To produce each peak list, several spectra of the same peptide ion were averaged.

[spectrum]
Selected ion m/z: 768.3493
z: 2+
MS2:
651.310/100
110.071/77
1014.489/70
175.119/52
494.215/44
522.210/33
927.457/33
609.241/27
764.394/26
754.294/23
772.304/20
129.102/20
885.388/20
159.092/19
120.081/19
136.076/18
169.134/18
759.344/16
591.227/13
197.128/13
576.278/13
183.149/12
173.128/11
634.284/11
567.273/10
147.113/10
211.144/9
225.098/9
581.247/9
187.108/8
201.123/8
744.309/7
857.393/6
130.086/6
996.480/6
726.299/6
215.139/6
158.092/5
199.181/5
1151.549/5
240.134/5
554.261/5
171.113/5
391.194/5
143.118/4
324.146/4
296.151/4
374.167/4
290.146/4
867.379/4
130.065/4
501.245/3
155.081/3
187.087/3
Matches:
* Q(-17.03)SWHSYIPYTDR [99%]
Molecular formula: C71H94N18O21 | Intensity explained: 83% | Cleavages seen: 9 of 11 | From protein: NADH-quinone oxidoreductase subunit C/D (nuoC, P33599) | Location: 259-270 | Taxon: Escherichia coli | Order taken from the database: Q1-W3
Fragment assignments: 651.310 = y5 | 110.071 = immonium H | 1014.489 = y8 | 175.119 = y1 | 494.215 = a4 | 522.210 = b4 | 927.457 = y7 | 609.241 = b5 | 764.394 = y6 | 754.294 = b6-H2O | 772.304 = b6 | 885.388 = b7 | 159.092 = immonium W | 136.076 = immonium Y | 759.344 = parent-H2O^2+ | 591.227 = b5-H2O | 576.278 = y9^2+ | 183.149 = internal IP-CO | 634.284 = y5-NH3 | 567.273 = y9-H2O^2+ | 211.144 = internal IP | 225.098 = internal HS | 581.247 = a5 | 744.309 = a6 | 857.393 = a7 | 996.480 = y8-H2O | 158.092 = y1-NH3 | 1151.549 = y9 | 554.261 = y4 | 391.194 = y3 | 324.146 = internal WH | 296.151 = internal WH-CO | 374.167 = y3-NH3 | 290.146 = y2 | 867.379 = b7-H2O | 501.245 = internal HSYI

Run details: Biological source: Escherichia coli. Fragmentation mode: HCD.